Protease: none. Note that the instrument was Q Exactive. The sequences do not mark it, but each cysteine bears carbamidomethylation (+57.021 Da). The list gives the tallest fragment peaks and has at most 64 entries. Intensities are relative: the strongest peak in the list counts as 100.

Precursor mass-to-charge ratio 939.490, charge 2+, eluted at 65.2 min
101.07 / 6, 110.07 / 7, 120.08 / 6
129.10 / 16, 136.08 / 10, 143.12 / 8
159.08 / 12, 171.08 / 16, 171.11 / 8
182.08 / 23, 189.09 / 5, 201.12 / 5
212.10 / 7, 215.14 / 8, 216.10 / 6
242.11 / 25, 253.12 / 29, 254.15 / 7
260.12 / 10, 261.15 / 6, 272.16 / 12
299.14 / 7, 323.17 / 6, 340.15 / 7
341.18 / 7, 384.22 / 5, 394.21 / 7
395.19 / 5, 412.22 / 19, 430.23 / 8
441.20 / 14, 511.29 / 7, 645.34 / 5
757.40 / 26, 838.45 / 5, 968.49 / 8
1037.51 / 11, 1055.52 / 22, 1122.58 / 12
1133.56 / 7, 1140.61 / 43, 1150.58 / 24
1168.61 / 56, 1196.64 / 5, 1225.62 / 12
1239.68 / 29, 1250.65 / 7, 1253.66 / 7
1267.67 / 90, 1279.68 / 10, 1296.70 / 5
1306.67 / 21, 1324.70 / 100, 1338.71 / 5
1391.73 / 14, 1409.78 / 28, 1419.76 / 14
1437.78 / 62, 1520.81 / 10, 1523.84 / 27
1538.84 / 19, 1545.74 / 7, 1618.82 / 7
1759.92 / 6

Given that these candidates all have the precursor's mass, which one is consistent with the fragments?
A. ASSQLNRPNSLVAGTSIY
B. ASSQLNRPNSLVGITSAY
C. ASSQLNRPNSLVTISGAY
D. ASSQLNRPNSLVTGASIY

Pick B, ASSQLNRPNSLVGITSAY. b and y ions that find a matching peak: 9 for A, 14 for B, 9 for C and 8 for D.

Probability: 98%
Fragment assignments:
mz,ion
101.07,immonium Q
136.08,immonium Y
143.12,internal-GI-CO
159.08,b2
171.08,internal-TS-H2O
171.11,internal-GI
182.08,y1
189.09,internal-TS
201.12,internal-SL
212.10,internal-PN
215.14,internal-IT
216.10,internal-SQ
242.11,internal-TSA-H2O
253.12,y2
254.15,internal-GIT-H2O
260.12,internal-TSA
272.16,internal-GIT
299.14,internal-PNS
340.15,y3
412.22,internal-PNSL
441.20,y4
511.29,internal-PNSLV
757.40,b7
968.49,b9
1037.51,b10-H2O
1055.52,b10
1140.61,a11
1168.61,b11
1239.68,a12
1250.65,b12-NH3
1267.67,b12
1296.70,a13
1306.67,b13-H2O
1324.70,b13
1391.73,y13
1409.78,a14
1419.76,b14-H2O
1437.78,b14
1520.81,b15-H2O
1538.84,b15